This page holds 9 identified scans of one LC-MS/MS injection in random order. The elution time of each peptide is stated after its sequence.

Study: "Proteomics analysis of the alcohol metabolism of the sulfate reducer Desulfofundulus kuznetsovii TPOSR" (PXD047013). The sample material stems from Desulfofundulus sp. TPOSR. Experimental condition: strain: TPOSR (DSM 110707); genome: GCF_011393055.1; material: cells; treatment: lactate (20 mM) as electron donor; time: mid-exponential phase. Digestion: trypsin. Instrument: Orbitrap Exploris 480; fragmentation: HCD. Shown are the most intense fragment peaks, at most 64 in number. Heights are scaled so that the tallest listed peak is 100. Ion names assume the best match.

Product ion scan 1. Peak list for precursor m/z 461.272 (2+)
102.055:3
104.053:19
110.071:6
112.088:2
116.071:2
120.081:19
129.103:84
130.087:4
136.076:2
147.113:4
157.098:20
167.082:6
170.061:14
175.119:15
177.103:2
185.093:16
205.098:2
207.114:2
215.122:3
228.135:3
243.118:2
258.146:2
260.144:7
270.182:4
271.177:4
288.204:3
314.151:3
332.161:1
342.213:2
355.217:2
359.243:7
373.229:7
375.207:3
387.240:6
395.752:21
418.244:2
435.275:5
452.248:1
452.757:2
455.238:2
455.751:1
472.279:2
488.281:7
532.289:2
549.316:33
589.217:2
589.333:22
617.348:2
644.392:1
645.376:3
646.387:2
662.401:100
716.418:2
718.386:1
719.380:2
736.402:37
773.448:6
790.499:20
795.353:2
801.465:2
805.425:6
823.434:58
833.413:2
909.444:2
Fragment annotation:
y1	175.119
y2	288.204
y3	435.275
y4	549.316
y5	662.401
y6	790.499
y6++	395.752
b2	260.144
b3	373.229
y2-NH3	271.177
y3-NH3	418.244
y4-NH3	532.289
y5-NH3	645.376
y6-NH3++	387.240
b2-NH3	243.118
b3-H2O	355.217
prec-NH3++	452.757
int. LN	228.135
int. LNF	375.207
imm(M)	104.053
imm(R-NH3)	112.088
imm(F)	120.081
Ranking:
* MKLNFLR, near certain, 99%
Eluted at 24.5 min

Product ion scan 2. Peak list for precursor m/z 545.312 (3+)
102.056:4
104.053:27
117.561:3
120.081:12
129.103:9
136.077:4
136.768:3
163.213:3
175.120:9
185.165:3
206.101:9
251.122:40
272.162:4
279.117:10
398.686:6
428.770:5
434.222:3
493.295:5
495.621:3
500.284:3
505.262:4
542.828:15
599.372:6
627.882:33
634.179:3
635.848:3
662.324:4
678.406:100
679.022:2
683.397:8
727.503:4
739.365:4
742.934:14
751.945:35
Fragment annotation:
y1	175.120
y6	727.503
y7++	428.770
y8++	493.295
y9++	542.828
y10++	599.372
y11++	627.882
y12++	678.406
y13++	751.945
b2	279.117
y13-H2O++	742.934
a2	251.122
int. TGL	272.162
imm(E)	102.056
imm(M)	104.053
imm(F)	120.081
Ranking:
* MFTGLVEEIGILRR, near certain, 99%
Eluted at 39.9 min

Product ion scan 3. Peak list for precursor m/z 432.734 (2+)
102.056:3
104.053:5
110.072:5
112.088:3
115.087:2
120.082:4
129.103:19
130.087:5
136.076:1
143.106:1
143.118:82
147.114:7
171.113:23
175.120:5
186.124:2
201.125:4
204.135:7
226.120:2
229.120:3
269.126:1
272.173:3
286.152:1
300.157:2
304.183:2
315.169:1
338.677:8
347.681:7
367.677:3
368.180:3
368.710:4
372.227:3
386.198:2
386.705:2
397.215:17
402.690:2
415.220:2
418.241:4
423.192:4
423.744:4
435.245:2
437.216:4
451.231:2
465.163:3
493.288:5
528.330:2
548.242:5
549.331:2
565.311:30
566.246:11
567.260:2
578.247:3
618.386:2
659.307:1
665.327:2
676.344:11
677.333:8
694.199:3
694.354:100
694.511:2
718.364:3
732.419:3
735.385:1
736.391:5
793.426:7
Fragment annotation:
y1	147.114
y3	418.241
y4	565.311
y5	694.354
y5++	347.681
y6	793.426
y6++	397.215
b2	171.113
b3	300.157
y1-H2O	129.103
y1-NH3	130.087
y5-H2O	676.344
y5-NH3	677.333
y5-H2O++	338.677
a2	143.118
int. VE-CO	201.125
int. VE	229.120
imm(E)	102.056
imm(R-NH3)	112.088
imm(F)	120.082
Ranking:
* AVEFRDK, near certain, 98%
Eluted at 10.1 min

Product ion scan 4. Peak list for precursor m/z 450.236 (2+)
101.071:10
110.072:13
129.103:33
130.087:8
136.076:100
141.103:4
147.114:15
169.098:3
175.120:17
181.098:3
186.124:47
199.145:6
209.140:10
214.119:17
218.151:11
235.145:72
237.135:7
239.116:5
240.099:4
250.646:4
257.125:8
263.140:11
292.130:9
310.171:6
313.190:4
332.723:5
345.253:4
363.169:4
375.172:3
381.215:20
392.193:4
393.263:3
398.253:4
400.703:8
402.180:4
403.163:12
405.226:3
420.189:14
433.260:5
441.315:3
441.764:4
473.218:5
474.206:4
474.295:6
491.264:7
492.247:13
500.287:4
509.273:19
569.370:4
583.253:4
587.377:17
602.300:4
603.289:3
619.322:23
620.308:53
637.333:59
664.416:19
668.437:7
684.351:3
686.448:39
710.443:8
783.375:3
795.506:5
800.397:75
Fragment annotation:
y1	147.114
y2	218.151
y3	381.215
y4	509.273
y5	637.333
y6	800.397
y6++	400.703
b2	263.140
y1-H2O	129.103
y1-NH3	130.087
y4-H2O	491.264
y4-NH3	492.247
y5-NH3	620.308
y6-NH3	783.375
y6-NH3++	392.193
a2	235.145
int. QQ	257.125
int. YQ	292.130
int. QYA	363.169
int. YQQ	420.189
int. YQQY	583.253
imm(Q)	101.071
imm(Y)	136.076
Ranking:
* VYQQYAK, near certain, 99%
Eluted at 10.2 min

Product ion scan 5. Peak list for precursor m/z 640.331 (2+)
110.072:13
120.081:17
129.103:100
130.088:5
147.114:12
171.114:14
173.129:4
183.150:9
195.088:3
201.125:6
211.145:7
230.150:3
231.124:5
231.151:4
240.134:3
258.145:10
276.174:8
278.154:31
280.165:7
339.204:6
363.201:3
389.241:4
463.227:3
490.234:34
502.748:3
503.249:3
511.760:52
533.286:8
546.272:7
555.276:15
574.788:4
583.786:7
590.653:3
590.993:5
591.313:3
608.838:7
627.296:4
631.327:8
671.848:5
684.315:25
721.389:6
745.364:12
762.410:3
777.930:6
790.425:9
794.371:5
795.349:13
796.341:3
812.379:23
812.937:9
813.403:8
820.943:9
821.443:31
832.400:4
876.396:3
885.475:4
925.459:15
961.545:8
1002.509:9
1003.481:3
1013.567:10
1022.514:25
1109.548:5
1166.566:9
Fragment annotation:
y1	147.114
y2	278.154
y4	490.234
y5	627.296
y6	684.315
y7	812.379
y8	925.459
y9	1022.514
y9++	511.760
y10	1109.548
y10++	555.276
y11	1166.566
y11++	583.786
b2	171.114
b3	258.145
b8	790.425
b10	1002.509
y1-H2O	129.103
y1-NH3	130.088
y7-H2O	794.371
y7-NH3	795.349
y9-NH3++	503.249
y10-H2O++	546.272
y11-H2O++	574.788
b3-H2O	240.134
a3	230.150
prec-H2O++	631.327
int. PL-CO	183.150
int. GH	195.088
int. PL	211.145
int. PLQ	339.204
int. PLQGH	533.286
imm(H)	110.072
Ranking:
* LGSPLQGHPDMK, near certain, 99%
Eluted at 15.6 min

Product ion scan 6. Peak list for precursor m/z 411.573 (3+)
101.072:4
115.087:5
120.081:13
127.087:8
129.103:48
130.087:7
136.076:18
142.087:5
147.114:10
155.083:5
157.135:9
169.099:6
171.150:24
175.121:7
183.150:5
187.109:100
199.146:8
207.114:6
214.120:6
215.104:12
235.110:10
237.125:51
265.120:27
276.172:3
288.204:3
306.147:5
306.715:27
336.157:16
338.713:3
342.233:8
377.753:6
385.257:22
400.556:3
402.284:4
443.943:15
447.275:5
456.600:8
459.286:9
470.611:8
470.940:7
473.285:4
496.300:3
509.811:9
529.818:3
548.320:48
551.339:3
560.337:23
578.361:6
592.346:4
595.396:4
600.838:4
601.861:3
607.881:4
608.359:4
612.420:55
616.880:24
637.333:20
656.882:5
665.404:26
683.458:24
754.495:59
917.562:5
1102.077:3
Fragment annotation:
y1	147.114
y3	402.284
y5	612.420
y5++	306.715
y6	683.458
y6++	342.233
y7	754.495
y7++	377.753
y8	917.562
y8++	459.286
y9++	509.811
b2	215.104
y1-H2O	129.103
y1-NH3	130.087
y3-NH3	385.257
y5-NH3	595.396
a2	187.109
int. AP	169.099
int. YA-CO	207.114
int. YA	235.110
int. TY-CO	237.125
int. TY	265.120
int. YAA	306.147
int. TYA	336.157
imm(Y)	136.076
Ranking:
* DVTYAAPLRVK, near certain, 99%
Eluted at 19.8 min

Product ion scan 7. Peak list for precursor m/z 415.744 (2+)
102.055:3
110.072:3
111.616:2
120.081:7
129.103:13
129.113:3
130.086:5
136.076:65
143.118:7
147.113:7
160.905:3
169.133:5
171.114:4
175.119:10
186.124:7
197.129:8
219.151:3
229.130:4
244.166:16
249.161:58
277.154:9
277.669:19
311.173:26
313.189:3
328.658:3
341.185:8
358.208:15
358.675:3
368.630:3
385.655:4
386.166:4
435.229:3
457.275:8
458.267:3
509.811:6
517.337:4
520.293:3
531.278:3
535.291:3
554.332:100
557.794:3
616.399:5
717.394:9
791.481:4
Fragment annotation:
y1	147.113
y2	244.166
y3	358.208
y4	457.275
y5	554.332
y5++	277.669
y6	717.394
b2	277.154
y1-H2O	129.103
y1-NH3	130.086
y3-NH3	341.185
a2	249.161
int. PV-CO	169.133
int. PV	197.129
int. PVN	311.173
imm(Y)	136.076
Ranking:
* IYPVNPK, near certain, 99%
Eluted at 14.1 min

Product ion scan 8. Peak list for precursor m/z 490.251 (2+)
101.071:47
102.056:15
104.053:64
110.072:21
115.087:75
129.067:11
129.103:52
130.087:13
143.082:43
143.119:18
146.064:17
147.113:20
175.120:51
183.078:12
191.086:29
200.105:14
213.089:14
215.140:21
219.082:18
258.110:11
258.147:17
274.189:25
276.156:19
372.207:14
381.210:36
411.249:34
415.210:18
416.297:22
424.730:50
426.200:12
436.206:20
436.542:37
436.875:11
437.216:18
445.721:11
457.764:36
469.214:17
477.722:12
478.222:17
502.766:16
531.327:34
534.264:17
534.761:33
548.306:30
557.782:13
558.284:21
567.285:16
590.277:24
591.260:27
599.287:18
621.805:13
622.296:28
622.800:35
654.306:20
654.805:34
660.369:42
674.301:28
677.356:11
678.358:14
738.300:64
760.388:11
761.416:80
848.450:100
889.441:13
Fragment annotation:
y1	175.120
y3	416.297
y4	531.327
y5	660.369
y6	761.416
y6++	381.210
y7	848.450
y7++	424.730
b2	219.082
y6-H2O++	372.207
a2	191.086
imm(E)	102.056
imm(M)	104.053
Ranking:
* MSTEDKIR, near certain, 99%
Eluted at 9.1 min

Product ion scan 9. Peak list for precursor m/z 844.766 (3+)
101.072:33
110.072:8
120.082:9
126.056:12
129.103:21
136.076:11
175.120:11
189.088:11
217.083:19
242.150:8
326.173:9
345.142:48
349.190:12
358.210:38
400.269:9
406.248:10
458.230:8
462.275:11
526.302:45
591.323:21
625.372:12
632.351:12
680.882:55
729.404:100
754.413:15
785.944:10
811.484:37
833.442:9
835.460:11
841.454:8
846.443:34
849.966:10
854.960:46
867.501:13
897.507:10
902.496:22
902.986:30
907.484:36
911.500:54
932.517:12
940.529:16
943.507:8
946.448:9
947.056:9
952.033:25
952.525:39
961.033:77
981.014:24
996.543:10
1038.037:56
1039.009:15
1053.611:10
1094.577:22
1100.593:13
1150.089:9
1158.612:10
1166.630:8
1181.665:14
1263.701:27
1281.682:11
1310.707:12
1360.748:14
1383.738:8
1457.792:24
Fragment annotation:
y1	175.120
y3	400.269
y7	811.484
y7++	406.248
y8	940.529
y9	1053.611
y11	1181.665
y12	1310.707
y13	1457.792
y13++	729.404
y14++	785.944
y15++	849.966
y16++	907.484
y17++	981.014
y18++	1038.037
y19++	1094.577
y20++	1158.612
b2	217.083
b3	345.142
b4	458.230
y15-NH3++	841.454
y20-NH3++	1150.089
a2	189.088
int. GAI	242.150
imm(Q)	101.072
imm(F)	120.082
Ranking:
* SEQINFDQIFEGAIEPGKEPKR, near certain, 99%
Looks chimeric with: QGNKLVLSVGYSHPVEIVPPPGLEIEVPAPNK (4+), giving y3 358.210, y5 526.302, y6 625.372, y7 754.413, y8 867.501, y9 996.543, y12 1263.701, y13 1360.748, b13 1383.738
Eluted at 36.7 min